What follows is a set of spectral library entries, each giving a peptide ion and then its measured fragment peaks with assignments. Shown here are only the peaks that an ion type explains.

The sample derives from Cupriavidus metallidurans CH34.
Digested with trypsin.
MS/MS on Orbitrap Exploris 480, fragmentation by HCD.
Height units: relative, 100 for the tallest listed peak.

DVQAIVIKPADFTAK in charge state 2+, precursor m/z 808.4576
172.11 | 16 <int. QA-CO>
187.11 | 49 <a2>
200.10 | 32 <int. QA>
215.10 | 33 <b2>
319.20 | 16 <y3>
334.14 | 26 <int. ADF>
343.16 | 94 <b3>
414.20 | 100 <b4>
466.27 | 16 <y4>
527.28 | 33 <b5>
749.38 | 96 <y7>
877.47 | 42 <y8>
990.55 | 41 <y9>
1089.64 | 65 <y10>
1202.71 | 34 <y11>
1273.76 | 16 <y12>
How sure: very strong, 99%